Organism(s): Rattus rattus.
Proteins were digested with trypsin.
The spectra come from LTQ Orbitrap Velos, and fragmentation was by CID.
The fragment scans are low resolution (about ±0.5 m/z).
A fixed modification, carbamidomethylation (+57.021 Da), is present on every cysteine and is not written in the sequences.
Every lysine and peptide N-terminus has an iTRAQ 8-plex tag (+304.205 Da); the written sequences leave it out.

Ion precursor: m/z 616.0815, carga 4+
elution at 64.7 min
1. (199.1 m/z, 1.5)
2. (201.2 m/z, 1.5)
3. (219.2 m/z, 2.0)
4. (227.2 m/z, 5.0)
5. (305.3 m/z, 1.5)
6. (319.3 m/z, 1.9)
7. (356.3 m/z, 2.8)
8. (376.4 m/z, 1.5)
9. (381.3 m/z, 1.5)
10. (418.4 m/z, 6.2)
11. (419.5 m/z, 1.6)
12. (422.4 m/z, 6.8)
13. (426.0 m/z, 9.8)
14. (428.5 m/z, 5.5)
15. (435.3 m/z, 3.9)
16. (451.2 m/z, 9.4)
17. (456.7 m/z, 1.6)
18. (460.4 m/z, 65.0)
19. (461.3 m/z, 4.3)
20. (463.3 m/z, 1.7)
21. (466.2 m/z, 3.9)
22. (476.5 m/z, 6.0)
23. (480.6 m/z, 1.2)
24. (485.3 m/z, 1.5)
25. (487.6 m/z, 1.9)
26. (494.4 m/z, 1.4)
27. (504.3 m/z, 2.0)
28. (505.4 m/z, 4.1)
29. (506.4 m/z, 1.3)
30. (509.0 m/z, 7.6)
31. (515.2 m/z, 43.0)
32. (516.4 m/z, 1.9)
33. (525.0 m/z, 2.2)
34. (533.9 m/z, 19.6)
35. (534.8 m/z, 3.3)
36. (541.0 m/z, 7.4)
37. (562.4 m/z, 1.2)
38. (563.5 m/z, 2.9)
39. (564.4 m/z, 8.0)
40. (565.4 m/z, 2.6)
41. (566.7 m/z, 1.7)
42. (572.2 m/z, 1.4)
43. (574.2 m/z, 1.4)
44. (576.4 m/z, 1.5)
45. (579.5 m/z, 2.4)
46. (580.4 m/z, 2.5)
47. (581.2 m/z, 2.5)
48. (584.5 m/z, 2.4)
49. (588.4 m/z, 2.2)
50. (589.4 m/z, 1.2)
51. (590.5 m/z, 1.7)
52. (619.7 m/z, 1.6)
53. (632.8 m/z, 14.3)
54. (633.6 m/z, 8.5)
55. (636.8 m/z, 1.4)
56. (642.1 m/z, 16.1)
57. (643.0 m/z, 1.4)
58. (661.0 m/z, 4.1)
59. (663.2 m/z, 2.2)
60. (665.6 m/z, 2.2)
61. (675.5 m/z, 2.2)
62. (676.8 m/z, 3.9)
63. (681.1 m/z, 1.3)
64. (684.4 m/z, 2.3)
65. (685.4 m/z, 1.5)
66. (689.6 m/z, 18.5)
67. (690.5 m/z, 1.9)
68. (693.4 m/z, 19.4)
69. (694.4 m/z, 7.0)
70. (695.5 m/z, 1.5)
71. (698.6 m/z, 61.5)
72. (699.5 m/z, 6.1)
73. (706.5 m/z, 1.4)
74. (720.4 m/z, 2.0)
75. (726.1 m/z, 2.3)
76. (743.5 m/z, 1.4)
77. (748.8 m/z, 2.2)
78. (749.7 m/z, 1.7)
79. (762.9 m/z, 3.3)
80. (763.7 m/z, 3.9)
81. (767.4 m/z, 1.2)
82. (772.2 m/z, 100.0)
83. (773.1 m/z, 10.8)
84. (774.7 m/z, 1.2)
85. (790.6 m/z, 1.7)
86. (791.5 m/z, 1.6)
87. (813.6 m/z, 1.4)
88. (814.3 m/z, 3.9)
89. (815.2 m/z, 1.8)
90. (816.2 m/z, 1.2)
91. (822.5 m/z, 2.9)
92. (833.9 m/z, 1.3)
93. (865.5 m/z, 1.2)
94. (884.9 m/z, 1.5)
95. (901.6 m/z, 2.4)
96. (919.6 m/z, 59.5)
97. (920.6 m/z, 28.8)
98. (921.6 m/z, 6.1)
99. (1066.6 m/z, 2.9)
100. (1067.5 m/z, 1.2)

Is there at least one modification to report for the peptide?
Reportable modification: yes; oxidation on M8.

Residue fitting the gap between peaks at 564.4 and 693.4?
That is a gap of 129.0, so it matches glutamate (E) (residue mass 129.0).

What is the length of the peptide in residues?
The peptide is 15 residues long.

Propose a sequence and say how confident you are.
LKTEDSLM[+15.9949]PEEEFLR, probability 99%

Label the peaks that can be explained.
418.4: b1; 419.5: b1 isotope; 426.0: b2²⁺; 435.3: y3; 451.2: y7-H2O²⁺; 460.4: y7²⁺; 533.9: y8²⁺; 564.4: y4; 565.4: y4 isotope; 642.1: b6²⁺; 675.5: y5-H2O; 689.6: b7-H2O²⁺; 693.4: y5; 694.4: y5 isotope; 698.6: b7²⁺; 772.2: b8²⁺; 822.5: y6; 919.6: y7; 920.6: y7 isotope; 1066.6: y8; 1067.5: y8 isotope

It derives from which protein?
Splicing factor 3A subunit 1 (Sf3a1, D3ZQM0, Rattus norvegicus), residues 683 to 697.